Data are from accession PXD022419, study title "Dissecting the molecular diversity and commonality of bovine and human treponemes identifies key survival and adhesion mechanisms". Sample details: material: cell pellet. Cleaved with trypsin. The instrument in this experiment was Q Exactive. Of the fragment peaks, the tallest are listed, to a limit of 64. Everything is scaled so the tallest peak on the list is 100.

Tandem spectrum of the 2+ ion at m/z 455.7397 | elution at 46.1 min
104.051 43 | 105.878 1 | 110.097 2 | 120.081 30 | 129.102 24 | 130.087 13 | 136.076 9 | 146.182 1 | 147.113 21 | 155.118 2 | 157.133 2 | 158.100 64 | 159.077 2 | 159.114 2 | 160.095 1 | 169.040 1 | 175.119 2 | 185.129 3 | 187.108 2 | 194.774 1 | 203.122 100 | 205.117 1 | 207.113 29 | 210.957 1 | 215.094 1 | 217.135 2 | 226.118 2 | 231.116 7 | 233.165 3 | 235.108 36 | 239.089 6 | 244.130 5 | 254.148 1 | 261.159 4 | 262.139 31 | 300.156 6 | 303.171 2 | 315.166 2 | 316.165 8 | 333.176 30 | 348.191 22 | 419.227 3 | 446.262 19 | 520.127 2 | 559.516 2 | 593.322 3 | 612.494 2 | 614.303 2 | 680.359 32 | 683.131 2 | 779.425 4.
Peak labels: a2 203.12; imm. M 104.05; int SF 235.11; y6 680.36; y2 262.14; y3 333.18; imm. F 120.08; int SF-CO 207.11; y1-H2O 129.10; int SFL 348.19; y1 147.11; y4 446.26; y1-NH3 130.09; b2 231.12; int LAD 300.16; y2-H2O 244.13; int FL 261.16; y7 779.43; y5 593.32; int FL-CO 233.17; int SFLA 419.23; int LA 185.13; int VS 187.11; int VS-CO 159.11; int LA-CO 157.13; y3-H2O 315.17
Candidate: MVSFLADK
How sure: very high
Molecular formula: C41H67N9O12S
Mass error: +2.0 ppm
Explained intensity: 80%